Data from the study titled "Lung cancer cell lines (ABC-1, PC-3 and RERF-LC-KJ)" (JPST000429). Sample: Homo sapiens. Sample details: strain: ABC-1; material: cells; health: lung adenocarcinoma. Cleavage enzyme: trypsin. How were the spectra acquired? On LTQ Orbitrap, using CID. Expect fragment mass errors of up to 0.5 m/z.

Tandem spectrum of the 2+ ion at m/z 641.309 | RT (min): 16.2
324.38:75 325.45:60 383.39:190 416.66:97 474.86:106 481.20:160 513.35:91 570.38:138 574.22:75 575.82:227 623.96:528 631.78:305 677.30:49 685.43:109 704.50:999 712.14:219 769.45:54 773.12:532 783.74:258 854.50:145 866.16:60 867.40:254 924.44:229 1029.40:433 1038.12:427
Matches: {"PDQSAAAAGPGDPK": "firm"}
Monoisotopic mass: 1280.5997 Da | Bond coverage: 3 of 13 | Source protein: Telomerase RNA component interacting RNase (TRIR, Q9BQ61) | Taxon: Homo sapiens | Residues whose order the peaks leave open: P1-S4, A6-G9, P10-K14
Fragment annotation: b3-NH3 (324.38) | y9-H2O 2+ (383.39) | b5-H2O (481.20) | y5 (513.35) | y6 or b6 (570.38) | y8 or b8 (712.14) | b9 (769.45) | y9 (783.74) | y10 (854.50) | y11-NH3 (924.44)